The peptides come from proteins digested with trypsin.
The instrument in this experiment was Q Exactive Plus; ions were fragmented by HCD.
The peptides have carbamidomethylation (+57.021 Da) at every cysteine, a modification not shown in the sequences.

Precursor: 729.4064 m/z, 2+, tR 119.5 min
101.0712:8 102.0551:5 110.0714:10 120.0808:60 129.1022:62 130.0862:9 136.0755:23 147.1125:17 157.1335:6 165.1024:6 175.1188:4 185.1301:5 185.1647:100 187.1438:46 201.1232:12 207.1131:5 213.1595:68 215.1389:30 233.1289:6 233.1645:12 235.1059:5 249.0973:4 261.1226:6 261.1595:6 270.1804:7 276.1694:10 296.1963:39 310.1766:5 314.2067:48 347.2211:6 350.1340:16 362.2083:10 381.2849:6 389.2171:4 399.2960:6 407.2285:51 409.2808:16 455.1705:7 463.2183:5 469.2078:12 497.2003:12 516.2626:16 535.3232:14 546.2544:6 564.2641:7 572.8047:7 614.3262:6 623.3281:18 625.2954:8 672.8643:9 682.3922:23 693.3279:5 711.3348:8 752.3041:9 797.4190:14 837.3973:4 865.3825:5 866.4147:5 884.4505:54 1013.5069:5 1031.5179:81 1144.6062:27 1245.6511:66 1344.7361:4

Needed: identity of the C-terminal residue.
That is lysine (K).

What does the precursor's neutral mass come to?
Mass (neutral) 1456.798 Da, computed as (m/z − 1.00728) × 2.

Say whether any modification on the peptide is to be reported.
Negative.

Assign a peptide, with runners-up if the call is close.
IVTLFSDFKPYK
Certainty: 99%

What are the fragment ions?
- 120.0808: immonium F
- 129.1022: y1-H2O
- 130.0862: y1-NH3
- 136.0755: immonium Y
- 147.1125: y1
- 185.1647: a2
- 187.1438: internal TL-CO
- 201.1232: internal VT
- 207.1131: internal FS-CO
- 213.1595: b2
- 215.1389: internal TL
- 233.1289: internal PY-CO
- 233.1645: internal LF-CO
- 235.1059: internal FS
- 261.1226: internal PY
- 261.1595: internal LF
- 276.1694: internal FK
- 296.1963: b3-H2O
- 310.1766: y2
- 314.2067: b3
- 350.1340: internal FSD
- 362.2083: internal TLF
- 389.2171: y3-H2O
- 407.2285: y3
- 409.2808: b4-H2O
- 463.2183: internal LFSD
- 497.2003: internal FSDF
- 516.2626: y8++
- 535.3232: y4
- 572.8047: y9++
- 614.3262: y10-H2O++
- 623.3281: y10++
- 672.8643: y11++
- 682.3922: y5
- 797.4190: y6
- 884.4505: y7
- 1013.5069: y8-H2O
- 1031.5179: y8
- 1144.6062: y9
- 1245.6511: y10

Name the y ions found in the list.
y1, y2, y3, y4, y5, y6, y7, y8, y9, y10 and y11.